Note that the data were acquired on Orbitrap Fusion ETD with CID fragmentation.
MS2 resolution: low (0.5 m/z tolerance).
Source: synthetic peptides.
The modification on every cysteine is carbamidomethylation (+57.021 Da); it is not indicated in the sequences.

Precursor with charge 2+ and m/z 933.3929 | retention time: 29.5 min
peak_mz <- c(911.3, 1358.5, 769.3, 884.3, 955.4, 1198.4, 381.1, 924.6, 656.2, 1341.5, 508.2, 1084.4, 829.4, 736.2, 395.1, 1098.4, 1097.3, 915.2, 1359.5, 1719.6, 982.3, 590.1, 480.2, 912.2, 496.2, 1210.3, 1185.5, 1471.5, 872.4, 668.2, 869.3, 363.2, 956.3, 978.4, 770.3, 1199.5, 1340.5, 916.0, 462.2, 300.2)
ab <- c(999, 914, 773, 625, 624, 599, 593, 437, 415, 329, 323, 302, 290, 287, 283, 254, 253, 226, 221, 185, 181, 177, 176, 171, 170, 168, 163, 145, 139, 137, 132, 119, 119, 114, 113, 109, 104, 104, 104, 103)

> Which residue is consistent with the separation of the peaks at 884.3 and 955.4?
Delta = 71.1; match: alanine (A) (residue mass 71.0).

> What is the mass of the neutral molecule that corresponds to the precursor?
1864.771 Da, i.e. (m/z − 1.00728) × 2.

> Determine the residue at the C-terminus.
Lysine, K.

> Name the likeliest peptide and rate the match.
[Gln->pyro-Glu]-QPGEICNEADLCDPHK (prob. 0.99)

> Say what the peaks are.
y3-H2O 363.2
y3 381.1
b4 395.1
a5 480.2
y4 496.2
b5 508.2
y5 656.2
b6 668.2
y12^2 736.2
y6 769.3
y6 iso1 770.3
y14^2 829.4
y7 884.3
b8 911.3
b8 iso1 912.2
p-H2O^2 924.6
y8 955.4
y8 iso1 956.3
b9 982.3
y9 1084.4
b10 1097.3
y10 1198.4
y10 iso1 1199.5
b11 1210.3
y11-H2O 1340.5
y11-NH3 1341.5
y11 1358.5
y11 iso1 1359.5
y12 1471.5
b15 1719.6

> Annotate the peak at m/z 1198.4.
Peak m/z 1198.4 -> y10: the last 10 residues (NEADLCDPHK), charge 1+.

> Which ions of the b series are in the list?
b4, b5, b6, b8, b9, b10, b11 and b15.

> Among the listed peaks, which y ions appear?
y3, y4, y5, y6, y7, y8, y9, y10, y11, y12 and y14.